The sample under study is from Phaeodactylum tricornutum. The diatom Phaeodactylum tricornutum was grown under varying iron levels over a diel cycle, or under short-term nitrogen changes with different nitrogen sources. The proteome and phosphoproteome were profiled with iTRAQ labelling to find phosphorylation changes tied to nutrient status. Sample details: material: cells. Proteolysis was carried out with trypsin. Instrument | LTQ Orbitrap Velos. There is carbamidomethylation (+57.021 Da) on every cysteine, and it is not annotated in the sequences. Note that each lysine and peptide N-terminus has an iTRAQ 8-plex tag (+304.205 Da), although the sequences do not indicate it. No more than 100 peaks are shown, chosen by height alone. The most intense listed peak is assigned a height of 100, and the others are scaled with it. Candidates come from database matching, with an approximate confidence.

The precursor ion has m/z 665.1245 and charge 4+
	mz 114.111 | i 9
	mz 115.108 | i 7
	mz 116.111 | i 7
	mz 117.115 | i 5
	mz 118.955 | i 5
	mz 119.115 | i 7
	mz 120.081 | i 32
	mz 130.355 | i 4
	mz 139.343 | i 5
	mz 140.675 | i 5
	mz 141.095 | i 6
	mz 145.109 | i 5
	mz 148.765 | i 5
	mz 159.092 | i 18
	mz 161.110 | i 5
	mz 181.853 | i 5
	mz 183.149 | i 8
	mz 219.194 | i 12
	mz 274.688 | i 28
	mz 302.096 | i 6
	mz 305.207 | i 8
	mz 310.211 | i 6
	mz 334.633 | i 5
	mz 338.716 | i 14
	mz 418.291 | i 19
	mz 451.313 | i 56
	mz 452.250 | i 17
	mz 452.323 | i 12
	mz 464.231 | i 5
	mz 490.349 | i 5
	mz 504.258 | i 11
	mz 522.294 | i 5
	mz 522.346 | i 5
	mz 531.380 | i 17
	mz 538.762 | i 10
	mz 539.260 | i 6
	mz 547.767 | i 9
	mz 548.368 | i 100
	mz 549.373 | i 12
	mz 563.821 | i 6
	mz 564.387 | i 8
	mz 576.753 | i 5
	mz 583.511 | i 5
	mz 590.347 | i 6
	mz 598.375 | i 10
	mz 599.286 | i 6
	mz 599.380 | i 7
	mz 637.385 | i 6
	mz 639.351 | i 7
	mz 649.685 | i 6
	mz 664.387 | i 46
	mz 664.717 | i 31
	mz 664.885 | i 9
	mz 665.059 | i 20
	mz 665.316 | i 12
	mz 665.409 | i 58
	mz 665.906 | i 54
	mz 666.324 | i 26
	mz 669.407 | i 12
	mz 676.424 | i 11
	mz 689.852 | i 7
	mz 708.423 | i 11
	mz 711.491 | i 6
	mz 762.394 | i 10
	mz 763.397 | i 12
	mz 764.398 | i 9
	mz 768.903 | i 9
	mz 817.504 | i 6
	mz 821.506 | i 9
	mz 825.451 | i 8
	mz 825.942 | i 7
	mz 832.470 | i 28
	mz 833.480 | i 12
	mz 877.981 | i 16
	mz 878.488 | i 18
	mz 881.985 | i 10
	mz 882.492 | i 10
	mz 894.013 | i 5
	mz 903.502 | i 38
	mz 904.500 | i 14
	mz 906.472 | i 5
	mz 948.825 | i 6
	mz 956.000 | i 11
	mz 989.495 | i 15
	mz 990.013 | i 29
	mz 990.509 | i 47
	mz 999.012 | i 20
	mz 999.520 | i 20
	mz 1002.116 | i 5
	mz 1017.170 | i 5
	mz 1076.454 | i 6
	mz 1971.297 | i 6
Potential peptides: {"LIADDAPGDVQHIIM(ox)SLPK": 0.99}
Mods: oxidation on M15; Calculated mass: 2656.4719 Da; Share of listed intensity explained: 43%; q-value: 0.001; Source protein: ferredoxin--NADP(+) reductase (PHATRDRAFT_15777, B7G9T8); Residues: 16-34; Protein's organism: Phaeodactylum tricornutum
Marked peaks:
  114.111 reporter
  115.108 reporter
  116.111 reporter
  117.115 reporter
  119.115 reporter
  274.688 y2++
  302.096 int. ADD
  418.291 b1+
  451.313 y1+
  531.380 b2+
  548.368 y2+
  549.373 y2+ isotope
  768.903 b12++
  825.451 b13++
  832.470 b5+
  833.480 b5+ isotope
  877.981 y13++
  878.488 y13++ isotope
  881.985 b14++
  882.492 b14++ isotope
  903.502 b6+
  904.500 b6+ isotope
  990.013 b16-H2O++
  990.509 b16-NH3++
  999.012 b16++
  999.520 b16++ isotope